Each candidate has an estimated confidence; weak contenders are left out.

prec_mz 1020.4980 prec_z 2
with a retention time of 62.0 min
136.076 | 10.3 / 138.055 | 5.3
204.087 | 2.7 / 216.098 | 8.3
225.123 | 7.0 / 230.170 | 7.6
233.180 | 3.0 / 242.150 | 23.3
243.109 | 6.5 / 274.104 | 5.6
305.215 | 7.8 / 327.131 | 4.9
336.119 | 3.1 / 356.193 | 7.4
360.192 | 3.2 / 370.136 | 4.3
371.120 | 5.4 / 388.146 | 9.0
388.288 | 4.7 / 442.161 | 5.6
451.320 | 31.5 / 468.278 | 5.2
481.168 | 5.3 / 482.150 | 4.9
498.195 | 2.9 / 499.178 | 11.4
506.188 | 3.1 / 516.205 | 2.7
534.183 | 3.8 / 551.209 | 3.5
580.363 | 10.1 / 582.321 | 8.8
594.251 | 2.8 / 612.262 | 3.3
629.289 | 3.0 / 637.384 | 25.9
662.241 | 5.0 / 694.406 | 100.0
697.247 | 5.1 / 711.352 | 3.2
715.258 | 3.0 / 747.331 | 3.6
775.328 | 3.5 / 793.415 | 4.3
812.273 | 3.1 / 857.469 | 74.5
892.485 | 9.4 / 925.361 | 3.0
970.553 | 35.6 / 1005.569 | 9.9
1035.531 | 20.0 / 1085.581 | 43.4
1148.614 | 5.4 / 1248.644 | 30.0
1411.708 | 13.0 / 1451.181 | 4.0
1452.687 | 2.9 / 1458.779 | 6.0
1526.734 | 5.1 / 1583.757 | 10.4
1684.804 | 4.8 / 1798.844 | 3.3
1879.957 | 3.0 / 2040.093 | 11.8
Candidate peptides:
* IQNTGDYYDLYGGEK[+304.2071] (0.99)
Precursor neutral mass: 2038.981 Da | Stretches of unproven order: I1-Q2
Matched peaks: y_4 = 694.406; y_5 = 857.469; y_7 = 1085.581; y_6 = 970.553; y_1 = 451.320; y_8 = 1248.644; y_3 = 637.384; b_2 = 242.150; y_9 = 1411.708; y_11 = 1583.757; imm Y = 136.076; y_2 = 580.363; internal NTGD = 388.146; internal NT = 216.098; tag ion = 305.215; b_3 = 356.193; b_2-NH3 = 225.123; internal QN = 243.109; internal DYY = 442.161; internal TGD = 274.104; y_10 = 1526.734; y_12 = 1684.804; b_7-NH3 = 775.328; y_13 = 1798.844; b_6-NH3 = 612.262; internal GDY = 336.119; b_6 = 629.289

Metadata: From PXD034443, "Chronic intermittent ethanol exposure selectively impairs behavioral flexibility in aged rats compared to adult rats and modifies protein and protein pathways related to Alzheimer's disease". Origin (species): Rattus norvegicus. Sample conditions: material: hippocampus; time: young adult (8 weeks old at start); tmt mix: ethanol gavage and water gavage rats; fraction: 11. The proteins had been digested by trypsin. MS/MS acquired on Q Exactive HF.